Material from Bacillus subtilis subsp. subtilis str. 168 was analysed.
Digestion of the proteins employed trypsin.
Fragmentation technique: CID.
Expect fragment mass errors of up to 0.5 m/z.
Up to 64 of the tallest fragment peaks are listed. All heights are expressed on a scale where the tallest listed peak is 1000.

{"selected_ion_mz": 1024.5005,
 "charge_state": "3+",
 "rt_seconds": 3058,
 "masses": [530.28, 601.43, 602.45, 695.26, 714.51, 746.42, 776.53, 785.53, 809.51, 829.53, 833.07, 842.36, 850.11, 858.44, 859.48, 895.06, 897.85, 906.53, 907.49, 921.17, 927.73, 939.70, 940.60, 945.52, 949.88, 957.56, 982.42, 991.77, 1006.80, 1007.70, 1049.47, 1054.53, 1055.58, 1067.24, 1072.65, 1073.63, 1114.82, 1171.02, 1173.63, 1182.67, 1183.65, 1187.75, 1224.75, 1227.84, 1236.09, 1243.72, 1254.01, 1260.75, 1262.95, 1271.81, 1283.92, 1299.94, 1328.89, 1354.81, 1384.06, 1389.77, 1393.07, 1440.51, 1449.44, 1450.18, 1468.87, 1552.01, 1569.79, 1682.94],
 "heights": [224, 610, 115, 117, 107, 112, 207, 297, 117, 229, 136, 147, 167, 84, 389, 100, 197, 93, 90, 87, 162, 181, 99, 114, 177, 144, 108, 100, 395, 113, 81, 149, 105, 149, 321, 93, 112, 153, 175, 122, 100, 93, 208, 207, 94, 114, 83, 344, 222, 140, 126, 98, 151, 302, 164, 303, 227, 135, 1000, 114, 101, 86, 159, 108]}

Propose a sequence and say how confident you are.
LQDVNQQLDQTANTLESTDQDIANQIR
Match confidence: 99%

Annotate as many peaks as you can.
y4 530.28
y5 601.43
y5 13C 602.45
y6 714.51
b14-H2O++ 776.53
b14++ 785.53
b7-NH3 809.51
y7 829.53
b15-H2O++ 833.07
b15++ 842.36
y15++ 859.48
y16++ 895.06
b16++ 906.53
y17++ 945.52
y8 957.56
b18-H2O++ 991.77
b9 or y9-H2O 1054.53
y19++ 1067.24
y9 1072.65
y9 13C 1073.63
y20-H2O++ 1114.82
y10 1173.63
b10 1182.67
b10 13C 1183.65
y21++ 1187.75
b22++ 1236.09
y11-NH3 1243.72
y11 1260.75
b23++ 1271.81
b24++ 1328.89
b12 1354.81
y12 1389.77
b25++ 1393.07
b26-H2O++ 1440.51
b26++ 1449.44
b13 1468.87
b14 1569.79
b15 1682.94

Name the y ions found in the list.
y4, y5, y6, y7, y8, y9, y10, y11, y12, y15, y16, y17, y19 and y21.

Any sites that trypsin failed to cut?
No missed cleavages.

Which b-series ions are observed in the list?
b10, b12, b13, b14, b15, b16, b22, b23, b24, b25 and b26.

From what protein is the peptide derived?
Protein YukE (yukE, C0SP85), residues 70 to 96.